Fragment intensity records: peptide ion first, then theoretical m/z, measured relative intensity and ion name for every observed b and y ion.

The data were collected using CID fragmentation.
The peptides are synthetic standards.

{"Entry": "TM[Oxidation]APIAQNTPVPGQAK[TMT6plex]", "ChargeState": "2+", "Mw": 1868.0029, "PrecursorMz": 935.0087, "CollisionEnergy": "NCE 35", "mz_array": [320.127, 376.276, 447.313, 530.264, 575.371, 601.301, 632.393, 634.862, 670.380, 726.922, 729.446, 775.449, 810.967, 828.514, 843.403, 884.485, 925.567, 944.451, 1026.615, 1140.572, 1268.716, 1339.753, 1422.705, 1493.742], "intensity_array": [200, 1000, 500, 400, 200, 500, 200, 200, 300, 100, 9999, 3501, 2500, 300, 600, 100, 2900, 300, 1500, 3701, 800, 800, 200, 400], "annotation": ["b(3)", "y(1)", "y(2)", "b(5)", "y(3)", "b(6)", "y(4)", "y(10)^2+", "y(11)^2+", "y(12)^2+", "y(5)", "y(13)^2+", "y(14)^2+", "y(6)", "b(8)", "y(15)^2+", "y(7)", "b(9)", "y(8)", "b(11)", "y(10)", "y(11)", "b(14)", "b(15)"]}

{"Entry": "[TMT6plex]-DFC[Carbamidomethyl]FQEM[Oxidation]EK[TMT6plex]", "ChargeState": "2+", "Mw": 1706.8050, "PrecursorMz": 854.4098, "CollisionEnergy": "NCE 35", "mz_array": [345.197, 376.276, 492.266, 505.318, 608.781, 652.354, 682.315, 781.396, 799.365, 909.455, 927.423, 1056.523, 1203.501, 1216.554, 1332.544, 1363.622], "intensity_array": [6699, 6699, 3200, 2400, 200, 6201, 400, 1899, 3999, 1500, 4399, 9999, 900, 1999, 2700, 2900], "annotation": ["b(1)", "y(1)", "b(2)", "y(2)", "y(7)^2+", "y(3)", "y(8)^2+", "y(4)", "b(4)", "y(5)", "b(5)", "y(6)", "b(7)", "y(7)", "b(8)", "y(8)"]}

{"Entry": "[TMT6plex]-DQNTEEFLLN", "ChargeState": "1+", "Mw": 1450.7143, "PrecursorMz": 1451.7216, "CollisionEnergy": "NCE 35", "mz_array": [473.256, 587.299, 688.346, 817.389, 946.432, 1093.500, 1206.584, 1319.668], "intensity_array": [200, 500, 600, 2099, 4599, 7001, 9999, 8598], "annotation": ["b(2)", "b(3)", "b(4)", "b(5)", "b(6)", "b(7)", "b(8)", "b(9)"]}

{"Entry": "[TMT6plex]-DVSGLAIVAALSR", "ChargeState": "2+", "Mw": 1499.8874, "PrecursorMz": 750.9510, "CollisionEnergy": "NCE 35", "mz_array": [262.151, 345.197, 365.235, 375.235, 400.753, 444.266, 446.272, 457.295, 485.806, 517.309, 529.322, 531.298, 578.856, 588.319, 616.378, 701.403, 729.462, 772.440, 800.499, 885.524, 913.583, 970.604, 984.593, 1055.630, 1057.636, 1126.667, 1156.705, 1239.751, 1326.783], "intensity_array": [200, 3501, 100, 100, 200, 1600, 400, 200, 300, 800, 400, 1500, 400, 1600, 1700, 4799, 9999, 3701, 1700, 3899, 1000, 2099, 1600, 1500, 4299, 1000, 2800, 400, 700], "annotation": ["y(2)", "b(1)", "y(7)^2+", "y(3)", "y(8)^2+", "b(2)", "y(4)", "y(9)^2+", "y(10)^2+", "y(5)", "y(11)^2+", "b(3)", "y(12)^2+", "b(4)", "y(6)", "b(5)", "y(7)", "b(6)", "y(8)", "b(7)", "y(9)", "y(10)", "b(8)", "b(9)", "y(11)", "b(10)", "y(12)", "b(11)", "b(12)"]}

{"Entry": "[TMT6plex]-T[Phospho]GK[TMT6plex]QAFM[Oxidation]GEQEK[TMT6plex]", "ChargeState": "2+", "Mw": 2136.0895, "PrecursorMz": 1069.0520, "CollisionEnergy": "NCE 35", "mz_array": [376.276, 411.184, 505.318, 633.377, 752.867, 762.419, 819.441, 825.464, 835.453, 863.964, 881.418, 953.522, 966.476, 1024.559, 1113.545, 1171.628, 1184.582, 1312.641, 1318.663, 1375.685, 1504.727, 1669.898, 1726.920, 1761.828], "intensity_array": [1400, 1000, 500, 1400, 200, 300, 1400, 1100, 400, 9999, 600, 1100, 2900, 2400, 600, 500, 1200, 1200, 400, 100, 900, 100, 2400, 500], "annotation": ["y(1)", "b(1)", "y(2)", "y(3)", "b(9)^2+", "y(4)", "y(5)", "b(3)", "y(10)^2+", "y(11)^2+", "b(11)^2+", "b(4)", "y(6)", "b(5)", "y(7)", "b(6)", "y(8)", "y(9)", "b(7)", "b(8)", "b(9)", "y(10)", "y(11)", "b(11)"]}

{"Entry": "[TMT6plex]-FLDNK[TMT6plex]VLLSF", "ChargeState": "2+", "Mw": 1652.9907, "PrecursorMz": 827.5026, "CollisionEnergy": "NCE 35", "mz_array": [377.239, 490.323, 525.331, 538.829, 588.363, 605.350, 644.905, 701.447, 719.393, 744.963, 935.613, 1049.656, 1076.651, 1164.683, 1175.719, 1277.767, 1288.803], "intensity_array": [800, 500, 700, 2099, 5200, 5297, 9999, 9999, 300, 3999, 300, 4499, 200, 700, 400, 700, 200], "annotation": ["b(1)", "b(2)", "y(7)^2+", "b(5)^2+", "b(6)^2+", "b(3)", "b(7)^2+", "b(8)^2+", "b(4)", "b(9)^2+", "y(6)", "y(7)", "b(5)", "y(8)", "b(6)", "y(9)", "b(7)"]}

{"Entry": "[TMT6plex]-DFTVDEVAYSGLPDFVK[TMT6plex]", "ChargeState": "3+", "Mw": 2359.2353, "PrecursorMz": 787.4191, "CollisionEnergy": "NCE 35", "mz_array": [376.276, 417.750, 474.292, 475.344, 502.803, 546.319, 622.413, 627.850, 692.382, 737.440, 807.409, 834.492, 934.996, 936.451, 947.576, 1004.598, 1035.520, 1091.630, 1106.557, 1254.693, 1269.620, 1413.674, 1526.758], "intensity_array": [1500, 900, 300, 800, 100, 200, 400, 200, 100, 500, 100, 9999, 200, 300, 400, 1000, 600, 300, 900, 100, 300, 200, 600], "annotation": ["y(1)", "y(5)^2+", "y(6)^2+", "y(2)", "y(7)^2+", "y(8)^2+", "y(3)", "y(9)^2+", "b(4)", "y(4)", "b(5)", "y(5)", "y(15)^2+", "b(6)", "y(6)", "y(7)", "b(7)", "y(8)", "b(8)", "y(9)", "b(9)", "b(11)", "b(12)"]}

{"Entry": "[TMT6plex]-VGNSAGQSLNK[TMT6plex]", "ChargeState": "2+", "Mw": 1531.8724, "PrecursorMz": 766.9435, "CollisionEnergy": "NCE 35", "mz_array": [329.239, 376.276, 386.260, 409.750, 438.261, 473.780, 490.319, 500.303, 517.296, 574.317, 587.335, 603.403, 658.372, 690.435, 715.394, 818.493, 843.452, 875.515, 930.484, 946.552, 1033.584, 1043.568, 1147.627, 1157.611, 1204.648], "intensity_array": [3332, 7948, 2051, 1794, 256, 3845, 8202, 3589, 513, 513, 9999, 7177, 6152, 7948, 3332, 1282, 5639, 8461, 4614, 4614, 4101, 3589, 2563, 5639, 9486], "annotation": ["b(1)", "y(1)", "b(2)", "y(5)^2+", "y(6)^2+", "y(7)^2+", "y(2)", "b(3)", "y(8)^2+", "y(9)^2+", "b(4)", "y(3)", "b(5)", "y(4)", "b(6)", "y(5)", "b(7)", "y(6)", "b(8)", "y(7)", "y(8)", "b(9)", "y(9)", "b(10)", "y(10)"]}

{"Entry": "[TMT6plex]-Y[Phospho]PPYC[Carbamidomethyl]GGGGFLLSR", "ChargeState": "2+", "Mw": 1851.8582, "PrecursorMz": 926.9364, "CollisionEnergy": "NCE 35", "mz_array": [375.235, 473.200, 488.319, 570.253, 593.787, 635.388, 642.314, 667.305, 690.840, 692.409, 749.430, 806.452, 830.369, 863.473, 990.399, 1023.504, 1047.421, 1104.442, 1161.464, 1186.567, 1218.485, 1283.620, 1365.554, 1380.673, 1478.638, 1591.722, 1678.754], "intensity_array": [400, 5698, 300, 1000, 100, 300, 400, 100, 4499, 800, 400, 700, 1400, 2199, 500, 1000, 400, 300, 200, 500, 400, 900, 300, 9999, 700, 500, 300], "annotation": ["y(3)", "b(1)", "y(4)", "b(2)", "y(11)^2+", "y(5)", "y(12)^2+", "b(3)", "y(13)^2+", "y(6)", "y(7)", "y(8)", "b(4)", "y(9)", "b(5)", "y(10)", "b(6)", "b(7)", "b(8)", "y(11)", "b(9)", "y(12)", "b(10)", "y(13)", "b(11)", "b(12)", "b(13)"]}

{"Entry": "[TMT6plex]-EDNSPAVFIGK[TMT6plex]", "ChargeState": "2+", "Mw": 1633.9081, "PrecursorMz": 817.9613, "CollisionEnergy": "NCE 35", "mz_array": [359.213, 376.276, 432.281, 433.297, 474.240, 546.381, 581.345, 588.283, 638.859, 675.315, 693.450, 772.367, 792.518, 843.405, 863.555, 942.473, 960.608, 1047.640, 1089.541, 1161.683, 1202.625, 1259.647, 1276.710], "intensity_array": [1899, 2900, 200, 7402, 9198, 4099, 200, 3300, 300, 6498, 9999, 1000, 2800, 4499, 1400, 6801, 9198, 3000, 5600, 8300, 3701, 1600, 2199], "annotation": ["b(1)", "y(1)", "y(6)^2+", "y(2)", "b(2)", "y(3)", "y(9)^2+", "b(3)", "y(10)^2+", "b(4)", "y(4)", "b(5)", "y(5)", "b(6)", "y(6)", "b(7)", "y(7)", "y(8)", "b(8)", "y(9)", "b(9)", "b(10)", "y(10)"]}

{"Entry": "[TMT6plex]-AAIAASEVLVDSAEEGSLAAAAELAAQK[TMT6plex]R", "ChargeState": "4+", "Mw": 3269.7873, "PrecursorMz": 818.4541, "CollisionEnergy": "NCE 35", "mz_array": [244.496, 301.207, 348.884, 366.240, 372.244, 401.758, 443.600, 458.301, 481.294, 485.328, 510.305, 522.822, 529.312, 532.377, 556.366, 558.340, 572.326, 593.859, 615.341, 627.403, 629.377, 639.020, 664.896, 668.030, 706.373, 714.435, 721.438, 731.473, 739.396, 764.954, 777.090, 793.465, 802.510, 810.113, 843.477, 853.127, 857.986, 882.138, 905.817, 915.594, 922.507, 929.496, 942.546, 958.026, 967.191, 990.870, 1001.542, 1044.636, 1055.630, 1059.055, 1108.590, 1115.673, 1154.698, 1165.132, 1186.711, 1214.666, 1269.725, 1356.757, 1427.794, 1450.282], "intensity_array": [200, 200, 400, 200, 200, 300, 300, 300, 100, 700, 200, 700, 800, 400, 900, 800, 100, 1400, 500, 1400, 3601, 400, 4599, 400, 3601, 1500, 2099, 700, 1300, 3601, 1300, 9101, 1899, 1000, 3601, 300, 3100, 600, 300, 800, 9999, 700, 2300, 4799, 300, 100, 3899, 700, 1200, 7900, 4799, 300, 1000, 1700, 200, 200, 200, 100, 200, 100], "annotation": ["y(4)^3+", "b(1)", "y(7)^3+", "y(4)^2+", "b(2)", "y(5)^2+", "y(11)^3+", "y(6)^2+", "y(12)^3+", "b(3)", "y(13)^3+", "y(7)^2+", "y(14)^3+", "y(2)", "b(4)", "y(8)^2+", "y(15)^3+", "y(9)^2+", "y(16)^3+", "b(5)", "y(10)^2+", "y(17)^3+", "y(11)^2+", "y(18)^3+", "y(19)^3+", "b(6)", "y(12)^2+", "y(4)", "y(20)^3+", "y(13)^2+", "y(21)^3+", "y(14)^2+", "y(5)", "y(22)^3+", "b(7)", "y(23)^3+", "y(15)^2+", "y(24)^3+", "y(25)^3+", "y(6)", "y(16)^2+", "y(26)^3+", "b(8)", "y(17)^2+", "y(27)^3+", "y(28)^3+", "y(18)^2+", "y(7)", "b(9)", "y(19)^2+", "y(20)^2+", "y(8)", "b(10)", "y(21)^2+", "y(9)", "y(22)^2+", "b(11)", "b(12)", "b(13)", "y(27)^2+"]}

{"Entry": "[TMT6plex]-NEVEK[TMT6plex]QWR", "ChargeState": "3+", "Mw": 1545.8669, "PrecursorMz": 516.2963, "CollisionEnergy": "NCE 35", "mz_array": [175.119, 344.213, 361.198, 423.761, 473.256, 488.282, 489.257, 529.816, 537.817, 572.324, 593.845, 602.338, 686.885, 701.367], "intensity_array": [1100, 1300, 400, 6498, 3701, 600, 400, 3100, 5600, 1000, 9999, 1500, 5000, 2700], "annotation": ["y(1)", "b(1)", "y(2)", "y(4)^2+", "b(2)", "y(5)^2+", "y(3)", "b(5)^2+", "y(6)^2+", "b(3)", "b(6)^2+", "y(7)^2+", "b(7)^2+", "b(4)"]}

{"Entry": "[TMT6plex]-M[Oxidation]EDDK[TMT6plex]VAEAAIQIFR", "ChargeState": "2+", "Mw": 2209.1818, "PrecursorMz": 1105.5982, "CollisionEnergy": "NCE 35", "mz_array": [377.206, 435.271, 474.269, 506.248, 559.322, 563.330, 621.275, 676.414, 732.376, 736.302, 737.951, 747.451, 767.895, 795.464, 818.488, 824.437, 852.978, 888.466, 917.499, 945.008, 947.531, 1018.568, 1093.560, 1117.636, 1192.628, 1263.666, 1392.708, 1463.745, 1474.894, 1534.782, 1589.921, 1647.866, 1704.948, 1833.991, 1889.009], "intensity_array": [200, 300, 100, 200, 100, 600, 900, 600, 100, 1899, 9999, 900, 300, 5600, 3601, 300, 1700, 900, 1000, 900, 1000, 2900, 300, 700, 400, 300, 1100, 300, 4499, 200, 2600, 400, 400, 300, 100], "annotation": ["b(1)", "y(3)", "y(8)^2+", "b(2)", "y(10)^2+", "y(4)", "b(3)", "y(5)", "b(9)^2+", "b(4)", "y(11)^2+", "y(6)", "b(10)^2+", "y(12)^2+", "y(7)", "b(11)^2+", "y(13)^2+", "b(12)^2+", "y(14)^2+", "b(13)^2+", "y(8)", "y(9)", "b(5)", "y(10)", "b(6)", "b(7)", "b(8)", "b(9)", "y(11)", "b(10)", "y(12)", "b(11)", "y(13)", "y(14)", "b(13)"]}

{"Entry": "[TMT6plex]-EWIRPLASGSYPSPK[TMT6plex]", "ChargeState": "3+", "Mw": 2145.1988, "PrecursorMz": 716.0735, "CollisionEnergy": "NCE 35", "mz_array": [237.168, 329.210, 359.213, 376.276, 407.742, 410.742, 473.328, 482.769, 512.811, 526.285, 545.292, 548.329, 560.361, 561.803, 591.845, 620.356, 657.413, 658.376, 663.872, 666.872, 745.404, 793.930, 801.464, 814.477, 820.477, 837.446, 885.972, 894.504, 907.509, 964.530, 1024.614, 1051.562, 1122.599, 1182.683, 1239.705, 1326.737, 1332.736, 1489.800, 1673.885], "intensity_array": [300, 500, 1100, 1500, 900, 300, 7797, 200, 200, 200, 800, 500, 1300, 200, 400, 1100, 9999, 3701, 5497, 100, 6801, 1000, 600, 400, 1000, 3100, 700, 3999, 500, 500, 200, 500, 300, 200, 300, 600, 400, 1300, 100], "annotation": ["y(2)^2+", "y(4)^2+", "b(1)", "y(1)", "b(4)^2+", "y(5)^2+", "y(2)", "y(7)^2+", "b(6)^2+", "y(8)^2+", "b(2)", "b(7)^2+", "y(3)", "y(9)^2+", "b(8)^2+", "b(9)^2+", "y(4)", "b(3)", "b(10)^2+", "y(11)^2+", "b(11)^2+", "b(12)^2+", "y(13)^2+", "b(4)", "y(5)", "b(13)^2+", "b(14)^2+", "y(14)^2+", "y(6)", "y(7)", "b(6)", "y(8)", "y(9)", "b(8)", "b(9)", "b(10)", "y(11)", "b(11)", "b(13)"]}